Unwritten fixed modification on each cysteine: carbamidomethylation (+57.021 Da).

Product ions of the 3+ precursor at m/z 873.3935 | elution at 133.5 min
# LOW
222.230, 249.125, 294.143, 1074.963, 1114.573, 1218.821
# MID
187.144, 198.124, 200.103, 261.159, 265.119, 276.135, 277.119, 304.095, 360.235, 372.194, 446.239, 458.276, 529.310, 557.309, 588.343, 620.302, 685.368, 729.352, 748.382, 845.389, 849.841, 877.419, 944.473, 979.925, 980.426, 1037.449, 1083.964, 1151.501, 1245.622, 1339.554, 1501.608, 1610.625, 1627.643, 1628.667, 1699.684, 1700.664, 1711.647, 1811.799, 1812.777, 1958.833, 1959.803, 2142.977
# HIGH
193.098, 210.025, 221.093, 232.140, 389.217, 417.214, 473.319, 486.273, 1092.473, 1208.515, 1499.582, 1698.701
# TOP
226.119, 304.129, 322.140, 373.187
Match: GYTIPQFIAQCMGNCECDLKGR
Chance of being right: 99%
Competing matches: none found
Mods: only the fixed ones
Theoretical neutral mass: 2617.1546 Da
Matched intensity: 79%
Observed mass: 2617.159 Da
Order taken from the database: G1-Y2, P5-Q6, F7-I8, G21-R22
Fragment annotation: 304.13: b3-H2O, 322.14: b3, 373.19: internal PQF, 226.12: internal PQ, 193.10: a2, 221.09: b2, 1092.47: y18^2, 232.14: y2, 389.22: internal QFI, 486.27: internal IPQF, 1208.52: y10, 417.21: b4-H2O, 473.32: y4, 1499.58: y12, 276.14: internal QF, 1627.64: y13, 360.24: y3, 557.31: internal PQFIA, 1339.55: y11, 588.34: y5, 685.37: internal PQFIAQ, 748.38: y6, 980.43: y16^2 13C, 1037.45: y8, 198.12: internal PQ-CO, 1610.63: y13-NH3, 1083.96: y18-NH3^2, 877.42: y7, 849.84: y14^2, 265.12: internal YT, 261.16: internal FI, 1151.50: y9, 200.10: internal AQ, 1958.83: y16, 979.93: y16^2, 294.14: a3

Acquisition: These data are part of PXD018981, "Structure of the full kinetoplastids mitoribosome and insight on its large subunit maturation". The study covers Leishmania tarentolae and Trypanosoma cruzi cruzi. Cleavage enzyme: trypsin. The spectra come from Q Exactive, and fragmentation was by HCD.